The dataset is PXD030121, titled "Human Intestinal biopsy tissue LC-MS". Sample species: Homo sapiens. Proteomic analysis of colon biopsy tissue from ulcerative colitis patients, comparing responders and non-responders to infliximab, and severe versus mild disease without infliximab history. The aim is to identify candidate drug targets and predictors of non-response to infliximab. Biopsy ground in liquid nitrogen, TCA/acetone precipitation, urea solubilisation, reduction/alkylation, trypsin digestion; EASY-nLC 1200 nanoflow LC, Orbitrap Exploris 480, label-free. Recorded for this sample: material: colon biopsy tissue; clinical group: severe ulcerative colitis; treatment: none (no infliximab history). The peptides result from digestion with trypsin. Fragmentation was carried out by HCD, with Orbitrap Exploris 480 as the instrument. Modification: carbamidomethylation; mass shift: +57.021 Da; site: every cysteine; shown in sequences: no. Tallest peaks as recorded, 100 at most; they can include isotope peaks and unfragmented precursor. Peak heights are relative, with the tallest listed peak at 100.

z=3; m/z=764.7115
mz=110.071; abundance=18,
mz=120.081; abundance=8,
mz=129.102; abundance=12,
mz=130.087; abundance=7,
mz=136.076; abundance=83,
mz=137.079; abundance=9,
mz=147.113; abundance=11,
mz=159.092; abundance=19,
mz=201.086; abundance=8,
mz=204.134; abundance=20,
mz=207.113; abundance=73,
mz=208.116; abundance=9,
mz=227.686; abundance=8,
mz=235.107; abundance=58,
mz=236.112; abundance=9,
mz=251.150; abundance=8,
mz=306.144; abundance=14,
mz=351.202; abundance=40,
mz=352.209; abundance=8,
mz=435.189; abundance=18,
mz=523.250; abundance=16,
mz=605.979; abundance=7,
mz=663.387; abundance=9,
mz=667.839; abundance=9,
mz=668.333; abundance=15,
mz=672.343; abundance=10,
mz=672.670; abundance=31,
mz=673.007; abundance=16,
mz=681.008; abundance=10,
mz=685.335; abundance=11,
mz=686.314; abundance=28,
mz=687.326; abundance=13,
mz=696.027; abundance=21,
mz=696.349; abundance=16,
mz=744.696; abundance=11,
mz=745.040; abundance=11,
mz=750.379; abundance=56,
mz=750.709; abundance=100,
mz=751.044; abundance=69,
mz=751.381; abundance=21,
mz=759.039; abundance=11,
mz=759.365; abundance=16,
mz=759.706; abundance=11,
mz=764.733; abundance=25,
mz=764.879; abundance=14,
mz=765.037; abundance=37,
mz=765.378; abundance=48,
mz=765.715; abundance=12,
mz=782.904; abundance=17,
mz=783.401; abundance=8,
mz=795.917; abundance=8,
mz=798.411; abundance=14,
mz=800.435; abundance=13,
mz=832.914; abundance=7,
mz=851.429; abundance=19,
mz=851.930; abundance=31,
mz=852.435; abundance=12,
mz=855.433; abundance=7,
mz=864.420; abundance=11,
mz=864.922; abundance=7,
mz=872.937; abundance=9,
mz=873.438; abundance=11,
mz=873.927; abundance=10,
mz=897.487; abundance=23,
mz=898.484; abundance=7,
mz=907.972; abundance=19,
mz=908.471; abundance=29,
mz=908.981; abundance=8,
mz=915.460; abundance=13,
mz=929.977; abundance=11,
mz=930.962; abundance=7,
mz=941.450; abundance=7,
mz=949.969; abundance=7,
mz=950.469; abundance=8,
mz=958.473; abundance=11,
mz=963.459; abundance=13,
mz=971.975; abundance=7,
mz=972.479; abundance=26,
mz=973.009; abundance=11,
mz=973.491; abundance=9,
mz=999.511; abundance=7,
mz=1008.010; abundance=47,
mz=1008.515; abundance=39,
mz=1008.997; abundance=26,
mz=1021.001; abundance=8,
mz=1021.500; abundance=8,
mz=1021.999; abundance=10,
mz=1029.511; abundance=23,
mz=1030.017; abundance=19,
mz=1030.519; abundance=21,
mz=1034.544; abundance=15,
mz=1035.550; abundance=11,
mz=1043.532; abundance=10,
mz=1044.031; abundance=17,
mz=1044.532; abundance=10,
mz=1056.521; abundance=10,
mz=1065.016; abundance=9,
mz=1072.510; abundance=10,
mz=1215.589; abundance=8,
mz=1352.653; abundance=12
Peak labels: 147.11 -> y1 +K, 204.13 -> y2 +G, 351.20 -> y3 +F, 523.25 -> y5 +GD, 686.31 -> y6 +Y, 958.47 -> y8 +TK(carb), 1072.51 -> y9 +N, 872.94 -> y14++, 1029.51 -> y17++ +AEL, 1065.02 -> y18++ +A, 235.11 -> b2 +YA, 306.14 -> b3 +A, 435.19 -> b4 +E, 685.34 -> b6 +LH, 798.41 -> b7 +L, 897.49 -> b8 +V, 1034.54 -> b9 +H, 667.84 -> b11++ +WN, 129.10 -> y1-H2O, 130.09 -> y1-NH3, 941.45 -> y8-NH3, 864.42 -> y14-NH3++, 1021.00 -> y17-NH3++, 1056.52 -> y18-NH3++, 207.11 -> a2, 759.04 -> precursor-NH3+++, 201.09 -> internal AE, 251.15 -> internal LH, 110.07 -> immonium H, 120.08 -> immonium F, 136.08 -> immonium Y, 159.09 -> immonium W, 137.08 -> immonium Y isotope, 208.12 -> a2 isotope, 236.11 -> b2 isotope, 352.21 -> y3 isotope, 864.92 -> y14-NH3++ isotope, 873.44 -> y14++ isotope, 898.48 -> b8 isotope, 1021.50 -> y17-NH3++ isotope, 1022.00 -> y17-NH3++ 2nd isotope, 1030.02 -> y17++ isotope, 1030.52 -> y17++ 2nd isotope, 1035.55 -> b9 isotope
Likeliest peptide: YAAELHLVHWNTK(carb)YGDFGK (prob. 85%); something else (prob. 15%)
Elemental formula: C107H150N28O29
Theoretical neutral mass: 2291.1124 Da
Cleavages seen: 16 of 18
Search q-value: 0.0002